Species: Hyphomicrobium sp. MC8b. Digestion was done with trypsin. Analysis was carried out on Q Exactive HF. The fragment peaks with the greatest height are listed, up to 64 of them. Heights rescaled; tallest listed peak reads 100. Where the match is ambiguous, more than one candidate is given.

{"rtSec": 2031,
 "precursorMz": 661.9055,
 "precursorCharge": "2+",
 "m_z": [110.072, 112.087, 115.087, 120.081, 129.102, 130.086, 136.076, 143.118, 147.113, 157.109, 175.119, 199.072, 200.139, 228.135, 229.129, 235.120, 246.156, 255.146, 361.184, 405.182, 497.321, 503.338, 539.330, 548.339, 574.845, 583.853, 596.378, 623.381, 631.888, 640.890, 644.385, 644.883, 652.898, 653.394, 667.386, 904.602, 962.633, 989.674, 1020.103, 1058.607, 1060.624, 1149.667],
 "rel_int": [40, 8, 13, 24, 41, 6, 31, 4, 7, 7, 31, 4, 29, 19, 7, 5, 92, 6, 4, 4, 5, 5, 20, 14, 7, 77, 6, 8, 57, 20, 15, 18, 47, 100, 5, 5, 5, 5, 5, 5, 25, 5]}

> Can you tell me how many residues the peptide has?
The peptide is 11 residues long.

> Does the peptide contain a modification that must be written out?
None.

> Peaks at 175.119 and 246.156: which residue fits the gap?
The gap equals 71.037 and corresponds to alanine (A), which has a residue mass of 71.037.

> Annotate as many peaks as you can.
175.119 = y1; 246.156 = y2; 361.184 = y3; 548.339 = y9++; 228.135 = b2; 497.321 = b4; 596.378 = b5; 962.633 = b8; 539.330 = b9++; 574.845 = b10++; 157.109 = y1-H2O; 229.129 = y2-NH3; 1060.624 = b9-NH3; 200.139 = a2; 652.898 = prec-H2O++; 653.394 = prec-NH3++; 112.087 = imm. R-NH3

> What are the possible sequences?
NLLRVPLRDAR
Estimated confidence: 99%

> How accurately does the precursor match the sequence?
The calculated m/z is 661.9044, so the error is +1.7 ppm.